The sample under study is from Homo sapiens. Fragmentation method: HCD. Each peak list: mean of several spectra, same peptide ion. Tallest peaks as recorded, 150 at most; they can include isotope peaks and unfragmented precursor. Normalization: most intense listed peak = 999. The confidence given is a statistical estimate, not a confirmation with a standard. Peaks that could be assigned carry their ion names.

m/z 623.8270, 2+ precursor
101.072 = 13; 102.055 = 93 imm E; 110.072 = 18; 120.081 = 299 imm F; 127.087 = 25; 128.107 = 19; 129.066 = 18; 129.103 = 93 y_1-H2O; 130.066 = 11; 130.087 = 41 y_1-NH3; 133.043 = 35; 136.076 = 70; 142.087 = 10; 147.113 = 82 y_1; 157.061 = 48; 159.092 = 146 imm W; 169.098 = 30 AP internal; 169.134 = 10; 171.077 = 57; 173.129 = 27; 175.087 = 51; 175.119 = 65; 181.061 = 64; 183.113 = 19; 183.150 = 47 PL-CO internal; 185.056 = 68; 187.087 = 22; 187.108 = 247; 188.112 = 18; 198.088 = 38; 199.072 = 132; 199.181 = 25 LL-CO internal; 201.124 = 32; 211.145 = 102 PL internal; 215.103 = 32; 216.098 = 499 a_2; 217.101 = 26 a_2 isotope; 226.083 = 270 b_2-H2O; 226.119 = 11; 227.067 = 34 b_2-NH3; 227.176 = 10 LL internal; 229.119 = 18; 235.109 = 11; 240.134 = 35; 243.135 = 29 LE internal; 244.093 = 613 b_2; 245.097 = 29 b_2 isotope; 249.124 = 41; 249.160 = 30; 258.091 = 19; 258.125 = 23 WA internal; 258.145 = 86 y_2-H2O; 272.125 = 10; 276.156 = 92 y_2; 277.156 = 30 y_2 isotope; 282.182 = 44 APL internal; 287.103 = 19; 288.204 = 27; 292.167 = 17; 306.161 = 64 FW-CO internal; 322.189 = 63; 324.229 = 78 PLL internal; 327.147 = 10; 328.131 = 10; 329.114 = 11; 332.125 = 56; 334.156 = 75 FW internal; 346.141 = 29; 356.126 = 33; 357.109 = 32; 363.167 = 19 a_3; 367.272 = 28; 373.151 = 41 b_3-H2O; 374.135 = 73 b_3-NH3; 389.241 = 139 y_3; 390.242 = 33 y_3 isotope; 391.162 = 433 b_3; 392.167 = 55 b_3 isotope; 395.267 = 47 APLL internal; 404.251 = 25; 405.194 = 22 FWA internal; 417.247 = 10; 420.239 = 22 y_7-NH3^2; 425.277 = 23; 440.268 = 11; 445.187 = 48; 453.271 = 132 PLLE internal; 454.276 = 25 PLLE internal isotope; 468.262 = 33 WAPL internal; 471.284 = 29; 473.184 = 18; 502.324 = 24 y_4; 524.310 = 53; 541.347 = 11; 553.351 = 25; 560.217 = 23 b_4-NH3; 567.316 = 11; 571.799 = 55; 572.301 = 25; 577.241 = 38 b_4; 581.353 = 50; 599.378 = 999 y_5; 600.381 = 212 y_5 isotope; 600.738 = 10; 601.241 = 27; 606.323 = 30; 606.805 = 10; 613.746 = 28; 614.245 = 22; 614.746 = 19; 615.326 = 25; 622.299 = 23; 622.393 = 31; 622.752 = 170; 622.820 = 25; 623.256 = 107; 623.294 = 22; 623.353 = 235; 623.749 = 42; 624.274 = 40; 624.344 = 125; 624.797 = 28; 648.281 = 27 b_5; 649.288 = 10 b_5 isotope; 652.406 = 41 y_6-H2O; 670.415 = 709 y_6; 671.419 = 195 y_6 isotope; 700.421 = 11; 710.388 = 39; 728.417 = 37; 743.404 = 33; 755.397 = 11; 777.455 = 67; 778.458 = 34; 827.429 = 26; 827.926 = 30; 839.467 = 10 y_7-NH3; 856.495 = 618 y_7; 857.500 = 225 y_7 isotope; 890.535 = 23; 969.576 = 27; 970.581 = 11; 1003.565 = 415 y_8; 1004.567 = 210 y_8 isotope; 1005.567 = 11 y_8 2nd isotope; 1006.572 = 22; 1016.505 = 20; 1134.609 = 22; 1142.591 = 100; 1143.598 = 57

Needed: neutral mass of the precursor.
Computed: 1245.639 Da. Method: (m/z − 1.00728) × 2.

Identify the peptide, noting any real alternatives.
#1 NEFWAPLLEK (firm, 99%)

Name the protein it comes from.
Calpain-12 (CAPN12, Q6ZSI9), residues 174 to 183.

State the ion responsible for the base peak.
The peak at m/z 599.378 is assigned to y_5, which represents the last 5 residues (PLLEK), charge 1+.

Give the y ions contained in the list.
y1, y2, y3, y4, y5, y6, y7 and y8.

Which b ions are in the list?
b2, b3, b4 and b5.